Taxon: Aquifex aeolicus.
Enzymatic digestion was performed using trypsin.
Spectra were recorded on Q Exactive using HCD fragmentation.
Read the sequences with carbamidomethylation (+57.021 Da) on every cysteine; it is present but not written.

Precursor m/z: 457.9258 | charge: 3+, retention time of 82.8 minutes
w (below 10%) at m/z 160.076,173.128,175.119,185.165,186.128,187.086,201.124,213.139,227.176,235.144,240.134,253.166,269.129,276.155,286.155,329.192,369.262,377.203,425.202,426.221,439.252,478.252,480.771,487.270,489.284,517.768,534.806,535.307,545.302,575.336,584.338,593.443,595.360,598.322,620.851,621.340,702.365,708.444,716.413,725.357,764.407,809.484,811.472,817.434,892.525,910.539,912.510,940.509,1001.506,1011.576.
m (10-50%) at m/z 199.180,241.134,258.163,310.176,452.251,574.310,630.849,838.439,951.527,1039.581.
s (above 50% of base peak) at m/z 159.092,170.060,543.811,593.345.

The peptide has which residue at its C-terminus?
K = lysine.

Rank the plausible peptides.
  WVLRPELTTEK	99%

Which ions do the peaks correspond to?
159.09,immonium W
258.16,a2
276.16,y2
286.16,b2
369.26,internal VLR
377.20,y3
439.25,b7-NH3++
452.25,precursor-NH3+++
478.25,y4
487.27,y8++
489.28,b8-H2O++
534.81,y9-H2O++
535.31,y9-H2O++ isotope
543.81,y9++
574.31,y5-NH3
584.34,y10-H2O++
593.35,y10++
702.37,y6-H2O
764.41,b6-NH3
817.43,y7